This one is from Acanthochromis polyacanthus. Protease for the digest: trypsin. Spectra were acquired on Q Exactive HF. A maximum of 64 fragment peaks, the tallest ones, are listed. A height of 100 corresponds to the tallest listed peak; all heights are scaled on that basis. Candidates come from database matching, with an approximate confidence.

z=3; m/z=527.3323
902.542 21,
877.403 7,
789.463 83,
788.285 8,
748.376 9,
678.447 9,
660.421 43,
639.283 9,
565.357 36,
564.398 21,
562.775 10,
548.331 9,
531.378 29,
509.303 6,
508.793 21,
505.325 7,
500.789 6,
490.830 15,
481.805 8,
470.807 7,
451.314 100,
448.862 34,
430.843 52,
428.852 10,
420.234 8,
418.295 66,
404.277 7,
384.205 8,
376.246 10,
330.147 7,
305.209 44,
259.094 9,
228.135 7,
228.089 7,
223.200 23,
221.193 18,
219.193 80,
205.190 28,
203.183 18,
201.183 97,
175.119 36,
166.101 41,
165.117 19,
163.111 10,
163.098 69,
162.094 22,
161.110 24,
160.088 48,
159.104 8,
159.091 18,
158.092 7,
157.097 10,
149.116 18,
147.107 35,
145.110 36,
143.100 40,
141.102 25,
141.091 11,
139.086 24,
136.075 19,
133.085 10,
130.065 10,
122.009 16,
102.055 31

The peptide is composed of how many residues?
8 residues long.

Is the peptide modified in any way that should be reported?
Yes, specifically an iTRAQ 8-plex tag on the N-terminus and an iTRAQ 8-plex tag on K8.

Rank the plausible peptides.
(itraq8)-LLEELLNK(itraq8)
ID confidence: 0.99

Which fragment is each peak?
{"451.31": "y1", "565.36": "y2", "678.45": "y3", "418.30": "b1", "531.38": "b2", "660.42": "b3", "789.46": "b4", "902.54": "b5", "548.33": "y2-NH3", "102.06": "E immonium", "305.21": "cleaved tag"}